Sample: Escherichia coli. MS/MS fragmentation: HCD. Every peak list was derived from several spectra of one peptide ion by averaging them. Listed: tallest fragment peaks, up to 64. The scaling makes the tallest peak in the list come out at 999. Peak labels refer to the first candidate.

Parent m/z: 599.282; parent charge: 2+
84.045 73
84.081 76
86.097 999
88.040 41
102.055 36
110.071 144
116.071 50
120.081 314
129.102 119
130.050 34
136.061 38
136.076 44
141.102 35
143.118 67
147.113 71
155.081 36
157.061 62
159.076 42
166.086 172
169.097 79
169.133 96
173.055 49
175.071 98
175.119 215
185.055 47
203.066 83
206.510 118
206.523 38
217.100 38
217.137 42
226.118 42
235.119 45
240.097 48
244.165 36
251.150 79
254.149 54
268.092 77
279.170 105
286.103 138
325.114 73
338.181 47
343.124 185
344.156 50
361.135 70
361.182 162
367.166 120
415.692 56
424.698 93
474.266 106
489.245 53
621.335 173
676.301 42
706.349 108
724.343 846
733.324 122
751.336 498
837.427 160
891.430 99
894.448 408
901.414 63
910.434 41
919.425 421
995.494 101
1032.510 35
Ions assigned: 86.10 -> Imm-L/I, 724.34 -> y6, 894.45 -> y8, 120.08 -> Imm-F, 175.12 -> y1, 343.12 -> b4-H2O, 621.34 -> y5, 361.18 -> y3, 837.43 -> y7, 286.10 -> b3-H2O, 474.27 -> y4, 995.49 -> y9, 175.07 -> a2, 203.07 -> b2, 84.05 -> Imm-E-H2O, 361.14 -> b4, 489.25 -> y9-H2O^2, 344.16 -> y3-NH3, 185.06 -> b2-H2O, 159.08 -> int. TG, 88.04 -> a1, 217.10 -> int. IC, 102.06 -> Imm-E
Putative peptide: DSTGICFIGER
P(correct): 99%
Competing matches: none found
Mods: none
Chemical formula: C50H80N14O18S
Intensity explained: 55%
Bonds covered: 8 of 10
Taxon: Escherichia coli